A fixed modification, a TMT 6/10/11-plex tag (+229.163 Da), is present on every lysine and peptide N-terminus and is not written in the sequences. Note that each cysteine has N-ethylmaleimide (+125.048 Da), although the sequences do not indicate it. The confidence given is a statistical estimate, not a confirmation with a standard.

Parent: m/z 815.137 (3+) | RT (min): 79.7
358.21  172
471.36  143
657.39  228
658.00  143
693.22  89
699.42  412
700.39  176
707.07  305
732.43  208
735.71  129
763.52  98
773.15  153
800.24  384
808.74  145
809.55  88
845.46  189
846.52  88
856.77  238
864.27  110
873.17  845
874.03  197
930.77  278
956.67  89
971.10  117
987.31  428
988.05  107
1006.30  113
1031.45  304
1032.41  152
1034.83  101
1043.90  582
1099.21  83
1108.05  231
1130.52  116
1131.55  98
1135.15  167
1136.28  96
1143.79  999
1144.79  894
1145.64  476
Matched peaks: b_1 358.21, b_2 471.36, b_8 2+ 657.39, b_4 699.42, b_4 isotope 700.39, b_9 2+ 707.07, y_4 732.43, b_10 2+ or y_9-H2O 2+ 735.71, y_10 2+ 773.15, b_11 2+ 800.24, y_11 2+ 808.74, y_5 845.46, y_5 isotope 846.52, b_12 2+ 856.77, y_12 2+ 873.17, y_13 2+ 930.77, y_14 2+ 987.31, b_14 2+ 1006.30, y_7 1031.45, y_7 isotope 1032.41, b_15 2+ or y_15-H2O 2+ 1034.83, y_15 2+ 1043.90, y_8 1130.52, y_8 isotope 1131.55
Candidates:
#1 QILDEAGKVGELCAGK (confidence 99%)
Molecular formula: C99[13C]12H186N23[15N]3O32S | Calculated mass: 2442.3761 Da | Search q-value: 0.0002 | Taxon: Mus musculus

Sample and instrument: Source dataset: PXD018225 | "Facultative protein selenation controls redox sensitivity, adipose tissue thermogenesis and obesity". The sample was obtained from Mus musculus. Cleaved with trypsin. Instrument: LTQ Orbitrap Velos; fragmentation: CID. Fragment tolerance: 0.5 m/z.